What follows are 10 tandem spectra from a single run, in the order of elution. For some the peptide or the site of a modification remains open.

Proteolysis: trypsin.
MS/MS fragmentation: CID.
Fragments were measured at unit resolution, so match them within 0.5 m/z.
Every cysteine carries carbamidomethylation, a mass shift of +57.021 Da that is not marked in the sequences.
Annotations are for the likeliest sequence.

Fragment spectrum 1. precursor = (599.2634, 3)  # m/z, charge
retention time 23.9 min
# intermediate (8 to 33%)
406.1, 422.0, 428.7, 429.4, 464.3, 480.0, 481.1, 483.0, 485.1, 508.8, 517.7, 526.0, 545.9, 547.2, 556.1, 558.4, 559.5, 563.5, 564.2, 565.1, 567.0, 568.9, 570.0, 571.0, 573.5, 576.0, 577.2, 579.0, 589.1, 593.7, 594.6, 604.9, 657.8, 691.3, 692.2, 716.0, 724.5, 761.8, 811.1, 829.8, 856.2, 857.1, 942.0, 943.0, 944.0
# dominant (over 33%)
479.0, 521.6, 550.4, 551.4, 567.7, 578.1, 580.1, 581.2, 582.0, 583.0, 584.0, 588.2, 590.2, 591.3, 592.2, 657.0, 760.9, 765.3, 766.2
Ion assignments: nothing assigned
Match: unknown

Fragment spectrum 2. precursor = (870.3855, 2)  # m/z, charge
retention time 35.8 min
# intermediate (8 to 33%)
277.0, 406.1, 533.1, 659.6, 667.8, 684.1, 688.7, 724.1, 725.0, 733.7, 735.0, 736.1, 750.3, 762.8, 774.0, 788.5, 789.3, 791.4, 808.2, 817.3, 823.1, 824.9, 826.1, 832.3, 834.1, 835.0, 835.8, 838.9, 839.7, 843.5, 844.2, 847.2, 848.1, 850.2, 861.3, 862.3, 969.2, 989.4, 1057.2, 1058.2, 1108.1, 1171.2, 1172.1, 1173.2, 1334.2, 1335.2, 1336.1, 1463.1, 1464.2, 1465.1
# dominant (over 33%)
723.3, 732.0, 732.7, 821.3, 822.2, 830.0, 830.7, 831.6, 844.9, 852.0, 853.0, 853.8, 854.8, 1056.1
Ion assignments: 533.1 -> y4, 735.0 -> y6 +SD, 969.2 -> y8 +SF, 1056.1 -> y9 +S, 1171.2 -> y10 +D, 1334.2 -> y11 +Y, 667.8 -> y11^2, 732.7 -> y12^2 +E, 277.0 -> b2 +YI, 406.1 -> b3 +E, 684.1 -> b5 +YD, 861.3 -> precursor-H2O^2, 1057.2 -> y9+i, 1172.1 -> y10+i, 1335.2 -> y11+i
Match: YIEYDSSFSDEEKK, probability 0.95
Theoretical neutral mass: 1738.7574 Da

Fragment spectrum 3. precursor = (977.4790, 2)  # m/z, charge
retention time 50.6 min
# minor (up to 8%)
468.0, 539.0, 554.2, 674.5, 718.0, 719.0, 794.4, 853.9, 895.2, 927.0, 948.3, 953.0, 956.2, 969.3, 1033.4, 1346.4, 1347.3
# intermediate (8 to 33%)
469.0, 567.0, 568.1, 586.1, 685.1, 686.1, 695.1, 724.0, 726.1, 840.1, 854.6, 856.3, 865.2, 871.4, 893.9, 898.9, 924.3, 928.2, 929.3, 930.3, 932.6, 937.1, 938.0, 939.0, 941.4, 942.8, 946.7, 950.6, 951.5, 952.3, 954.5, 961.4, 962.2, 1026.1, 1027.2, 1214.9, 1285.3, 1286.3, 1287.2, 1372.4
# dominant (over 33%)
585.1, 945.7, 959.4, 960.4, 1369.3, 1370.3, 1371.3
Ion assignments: nothing assigned
Match: no reliable match

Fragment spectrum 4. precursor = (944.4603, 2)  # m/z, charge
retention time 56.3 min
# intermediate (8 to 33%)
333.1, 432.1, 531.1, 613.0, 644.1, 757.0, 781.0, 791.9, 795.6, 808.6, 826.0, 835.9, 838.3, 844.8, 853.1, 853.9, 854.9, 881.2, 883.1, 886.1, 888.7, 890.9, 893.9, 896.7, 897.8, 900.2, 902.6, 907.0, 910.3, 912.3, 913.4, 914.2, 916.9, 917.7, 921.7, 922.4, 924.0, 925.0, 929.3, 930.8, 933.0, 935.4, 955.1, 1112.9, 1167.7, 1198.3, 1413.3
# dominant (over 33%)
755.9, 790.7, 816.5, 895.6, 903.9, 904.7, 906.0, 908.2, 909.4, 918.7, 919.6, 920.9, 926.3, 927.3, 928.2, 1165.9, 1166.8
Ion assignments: 333.1 -> y3 +GEK, 432.1 -> y4 +V, 531.1 -> y5 +V, 902.6 -> y8-H2O, 935.4 -> precursor-H2O^2
Match: EAQM(+15.99)SQYNYILVVGEK, probability 0.40

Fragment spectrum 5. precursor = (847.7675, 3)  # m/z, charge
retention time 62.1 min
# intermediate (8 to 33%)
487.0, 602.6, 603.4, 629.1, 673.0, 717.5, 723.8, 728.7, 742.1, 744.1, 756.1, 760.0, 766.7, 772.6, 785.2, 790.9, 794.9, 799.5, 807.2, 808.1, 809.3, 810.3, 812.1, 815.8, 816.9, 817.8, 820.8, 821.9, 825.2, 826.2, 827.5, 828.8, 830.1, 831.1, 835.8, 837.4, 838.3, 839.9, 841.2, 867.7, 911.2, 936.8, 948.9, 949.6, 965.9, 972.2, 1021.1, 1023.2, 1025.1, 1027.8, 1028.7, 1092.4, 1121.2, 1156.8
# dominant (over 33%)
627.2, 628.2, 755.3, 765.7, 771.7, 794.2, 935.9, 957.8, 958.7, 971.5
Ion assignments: nothing assigned
Match: no reliable match

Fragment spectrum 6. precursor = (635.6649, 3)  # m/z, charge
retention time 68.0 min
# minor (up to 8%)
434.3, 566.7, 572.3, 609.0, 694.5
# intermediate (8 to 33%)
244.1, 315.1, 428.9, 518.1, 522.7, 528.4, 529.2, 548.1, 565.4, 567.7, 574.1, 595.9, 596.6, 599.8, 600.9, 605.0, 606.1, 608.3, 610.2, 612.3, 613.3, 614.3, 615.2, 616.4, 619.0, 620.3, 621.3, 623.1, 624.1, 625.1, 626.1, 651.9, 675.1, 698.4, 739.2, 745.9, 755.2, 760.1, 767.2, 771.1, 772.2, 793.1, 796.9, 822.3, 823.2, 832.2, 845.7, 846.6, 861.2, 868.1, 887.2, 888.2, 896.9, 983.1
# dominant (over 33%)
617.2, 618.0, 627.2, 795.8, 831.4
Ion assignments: nothing assigned
Match: none found

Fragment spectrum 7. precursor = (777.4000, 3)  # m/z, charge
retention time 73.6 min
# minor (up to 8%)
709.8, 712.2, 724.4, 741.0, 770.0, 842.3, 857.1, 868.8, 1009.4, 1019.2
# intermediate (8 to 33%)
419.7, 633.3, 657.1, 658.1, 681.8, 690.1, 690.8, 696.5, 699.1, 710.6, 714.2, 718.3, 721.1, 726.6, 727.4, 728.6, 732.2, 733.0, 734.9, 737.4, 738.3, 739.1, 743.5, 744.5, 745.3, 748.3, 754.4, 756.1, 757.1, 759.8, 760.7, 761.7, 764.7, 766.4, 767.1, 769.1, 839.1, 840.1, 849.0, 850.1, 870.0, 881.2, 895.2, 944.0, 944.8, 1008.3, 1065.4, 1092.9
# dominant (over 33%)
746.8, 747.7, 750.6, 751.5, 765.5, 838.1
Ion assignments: 838.1 -> y7, 1065.4 -> y9 +NL, 718.3 -> y12^2 +LEQ, 881.2 -> y15^2 +LLV, 746.8 -> b13^2, 868.8 -> b15^2 +PM(+15.99), 1019.2 -> b18^2 +NDA, 633.3 -> b11^2 or y16^3, 690.8 -> b12^2 or y18^3, 839.1 -> y7+i
Match: LFGDHLLVLEQNLPM(+15.99)NDAFK, probability 0.70

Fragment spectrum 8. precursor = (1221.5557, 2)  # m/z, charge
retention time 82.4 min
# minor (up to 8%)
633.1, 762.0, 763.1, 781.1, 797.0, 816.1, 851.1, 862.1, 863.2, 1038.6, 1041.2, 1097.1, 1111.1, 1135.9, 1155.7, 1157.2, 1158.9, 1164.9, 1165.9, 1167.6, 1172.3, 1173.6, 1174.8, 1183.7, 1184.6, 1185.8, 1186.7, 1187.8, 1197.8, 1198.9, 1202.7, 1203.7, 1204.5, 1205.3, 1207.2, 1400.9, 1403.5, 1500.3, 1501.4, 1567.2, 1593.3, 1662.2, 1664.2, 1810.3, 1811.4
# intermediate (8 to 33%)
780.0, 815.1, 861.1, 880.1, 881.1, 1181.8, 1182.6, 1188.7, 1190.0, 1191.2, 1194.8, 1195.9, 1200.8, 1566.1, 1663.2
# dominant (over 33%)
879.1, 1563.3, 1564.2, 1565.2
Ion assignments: nothing assigned
Match: no confident match

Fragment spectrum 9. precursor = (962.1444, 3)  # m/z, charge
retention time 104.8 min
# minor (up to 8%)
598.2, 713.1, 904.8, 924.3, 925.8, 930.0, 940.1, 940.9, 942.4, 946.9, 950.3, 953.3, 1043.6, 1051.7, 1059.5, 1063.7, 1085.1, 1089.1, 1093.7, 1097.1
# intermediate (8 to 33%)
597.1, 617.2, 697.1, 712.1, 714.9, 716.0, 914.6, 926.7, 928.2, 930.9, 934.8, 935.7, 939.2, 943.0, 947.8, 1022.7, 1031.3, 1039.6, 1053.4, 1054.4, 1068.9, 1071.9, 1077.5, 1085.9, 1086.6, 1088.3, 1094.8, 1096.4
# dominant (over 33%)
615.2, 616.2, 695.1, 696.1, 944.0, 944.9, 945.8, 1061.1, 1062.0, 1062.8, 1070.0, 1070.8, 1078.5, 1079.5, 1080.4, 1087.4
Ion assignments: nothing assigned
Match: none found

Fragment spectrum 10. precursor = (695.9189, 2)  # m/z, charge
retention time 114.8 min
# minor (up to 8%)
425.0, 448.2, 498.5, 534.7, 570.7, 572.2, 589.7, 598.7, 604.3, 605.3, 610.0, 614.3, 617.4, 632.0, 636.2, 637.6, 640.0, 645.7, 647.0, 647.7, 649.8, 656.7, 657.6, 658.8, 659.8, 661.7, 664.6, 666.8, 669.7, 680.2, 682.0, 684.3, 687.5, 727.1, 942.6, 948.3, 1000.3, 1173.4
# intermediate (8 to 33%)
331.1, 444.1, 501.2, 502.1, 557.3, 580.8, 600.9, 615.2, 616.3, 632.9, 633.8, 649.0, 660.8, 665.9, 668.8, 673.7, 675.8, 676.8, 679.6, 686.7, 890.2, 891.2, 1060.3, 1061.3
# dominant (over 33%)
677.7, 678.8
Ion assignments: nothing assigned
Match: no confident match